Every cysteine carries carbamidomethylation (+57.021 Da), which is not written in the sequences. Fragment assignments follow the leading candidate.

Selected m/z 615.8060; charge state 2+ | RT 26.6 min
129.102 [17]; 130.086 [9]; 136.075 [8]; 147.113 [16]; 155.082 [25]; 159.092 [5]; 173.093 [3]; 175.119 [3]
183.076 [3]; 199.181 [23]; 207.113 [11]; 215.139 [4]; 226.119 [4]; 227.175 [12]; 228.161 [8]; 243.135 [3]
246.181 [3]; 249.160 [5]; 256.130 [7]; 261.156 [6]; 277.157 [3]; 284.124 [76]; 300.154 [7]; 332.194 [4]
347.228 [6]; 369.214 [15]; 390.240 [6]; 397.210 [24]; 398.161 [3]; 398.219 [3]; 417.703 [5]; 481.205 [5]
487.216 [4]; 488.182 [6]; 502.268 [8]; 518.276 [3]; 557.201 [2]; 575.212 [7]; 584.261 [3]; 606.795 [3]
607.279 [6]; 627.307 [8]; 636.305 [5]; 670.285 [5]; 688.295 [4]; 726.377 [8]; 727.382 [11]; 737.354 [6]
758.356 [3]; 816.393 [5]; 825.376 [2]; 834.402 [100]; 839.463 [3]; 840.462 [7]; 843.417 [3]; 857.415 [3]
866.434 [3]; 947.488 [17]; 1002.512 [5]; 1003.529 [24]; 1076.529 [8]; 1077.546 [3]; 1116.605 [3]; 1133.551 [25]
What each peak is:
147.113  y1
347.228  y3
636.305  y5
737.354  y6
834.402  y7
417.703  y7(2+)
947.488  y8
1076.529  y9
1133.551  y10
155.082  b2
284.124  b3
397.210  b4
129.102  y1-H2O
130.086  y1-NH3
816.393  y7-H2O
256.130  a3
369.214  a4
606.795  parent-H2O(2+)
215.139  EL-CO internal
243.135  EL internal
300.154  GEL internal
488.182  PTCE internal
575.212  PTCES internal
688.295  PTCESL internal
Possible sequences:
1. PGELPTCESLK	99%
Modified residues: only the fixed ones
Monoisotopic mass: 1229.5962 Da
Matched intensity: 63%
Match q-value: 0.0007
Order not fixed by the main ion series: C7-E8, S9-L10

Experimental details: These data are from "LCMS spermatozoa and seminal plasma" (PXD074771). Derived from Equus caballus. Recorded for this sample: material: spermatozoa (semen pellet). Protein cleavage by trypsin. Mass spectrometer: Q Exactive HF. Fragmentation method: HCD.